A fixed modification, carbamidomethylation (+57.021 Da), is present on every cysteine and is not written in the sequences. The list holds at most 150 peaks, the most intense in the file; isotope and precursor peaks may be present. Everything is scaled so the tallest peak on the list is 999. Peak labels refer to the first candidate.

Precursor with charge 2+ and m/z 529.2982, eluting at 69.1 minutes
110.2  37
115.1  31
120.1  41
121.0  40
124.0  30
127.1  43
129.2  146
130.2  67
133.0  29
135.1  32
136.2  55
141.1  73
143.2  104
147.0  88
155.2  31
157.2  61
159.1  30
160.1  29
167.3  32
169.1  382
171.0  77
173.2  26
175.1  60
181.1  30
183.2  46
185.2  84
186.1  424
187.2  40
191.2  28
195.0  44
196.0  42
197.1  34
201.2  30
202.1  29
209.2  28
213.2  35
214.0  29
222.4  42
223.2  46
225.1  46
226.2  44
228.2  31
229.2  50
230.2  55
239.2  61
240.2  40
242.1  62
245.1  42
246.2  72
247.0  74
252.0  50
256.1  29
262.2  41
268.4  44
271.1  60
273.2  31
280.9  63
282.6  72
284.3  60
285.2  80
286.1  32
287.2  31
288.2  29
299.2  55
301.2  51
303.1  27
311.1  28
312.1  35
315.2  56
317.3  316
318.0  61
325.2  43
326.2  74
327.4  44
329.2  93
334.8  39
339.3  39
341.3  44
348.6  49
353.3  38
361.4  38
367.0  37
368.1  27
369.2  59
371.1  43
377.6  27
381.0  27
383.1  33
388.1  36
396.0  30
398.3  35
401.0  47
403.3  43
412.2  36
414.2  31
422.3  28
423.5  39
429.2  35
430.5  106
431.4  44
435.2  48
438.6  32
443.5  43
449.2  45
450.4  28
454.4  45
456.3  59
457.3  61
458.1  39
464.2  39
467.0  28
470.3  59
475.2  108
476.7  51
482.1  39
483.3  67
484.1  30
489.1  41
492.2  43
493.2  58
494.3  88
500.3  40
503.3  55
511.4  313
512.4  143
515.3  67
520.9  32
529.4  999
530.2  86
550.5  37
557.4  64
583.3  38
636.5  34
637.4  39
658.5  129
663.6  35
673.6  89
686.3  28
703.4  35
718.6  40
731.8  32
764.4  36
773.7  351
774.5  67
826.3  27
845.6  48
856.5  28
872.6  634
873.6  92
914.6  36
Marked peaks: {"129.2": "y_1-H2O", "169.1": "b_2-NH3", "186.1": "b_2", "285.2": "b_3", "299.2": "y_3-H2O", "317.3": "y_3", "430.5": "y_4", "515.3": "b_5", "658.5": "y_6", "773.7": "y_7", "774.5": "y_7+i", "872.6": "y_8", "873.6": "y_8+i"}
Leading candidate: GQVDDLIGLK (0.99)
Calculated mass: 1056.5815 Da | Mass error: +0.3 ppm | Matched intensity: 28% | Bonds covered: 6 of 9 | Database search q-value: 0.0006 | Order not fixed by the main ion series: G1-Q2, G8-K10

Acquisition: Protein digestion was performed with trypsin. Fragmented by HCD. Fragment m/z values are accurate only to about 0.5.